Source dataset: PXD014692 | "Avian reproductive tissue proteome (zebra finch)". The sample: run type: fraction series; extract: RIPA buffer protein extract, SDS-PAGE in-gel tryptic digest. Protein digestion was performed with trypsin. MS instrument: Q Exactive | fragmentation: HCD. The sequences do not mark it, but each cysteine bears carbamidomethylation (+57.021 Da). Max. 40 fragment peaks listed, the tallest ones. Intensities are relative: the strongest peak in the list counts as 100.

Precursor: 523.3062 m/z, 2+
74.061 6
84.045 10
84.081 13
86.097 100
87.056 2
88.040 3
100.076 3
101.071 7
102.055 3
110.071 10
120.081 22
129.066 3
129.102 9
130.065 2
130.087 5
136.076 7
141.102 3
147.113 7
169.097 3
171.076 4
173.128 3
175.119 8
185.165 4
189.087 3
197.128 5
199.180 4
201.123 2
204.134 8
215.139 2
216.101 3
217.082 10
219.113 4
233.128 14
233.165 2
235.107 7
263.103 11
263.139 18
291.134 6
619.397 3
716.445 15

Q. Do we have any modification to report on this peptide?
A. No reportable modification.

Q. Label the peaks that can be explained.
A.
y(1) +R	175.119
y(5)	619.397
y(6) +P	716.445
b(2) +TD	217.082
a(1)	74.061
a(2)	189.087
int PA-CO	141.102
int PA	169.097
imm(L/I)	86.097
imm(D)	88.040
imm(F)	120.081

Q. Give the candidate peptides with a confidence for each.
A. TDLPALFIR - very strong, 99%

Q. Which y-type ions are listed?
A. y1, y5 and y6.

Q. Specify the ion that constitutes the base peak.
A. For m/z 86.097, the assignment is imm(L/I): the immonium ion of leucine or isoleucine.

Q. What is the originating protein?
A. Macrophage stimulating 1 (MST1, H0Z415), residues 682 to 690.

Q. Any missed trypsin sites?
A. No missed cleavages.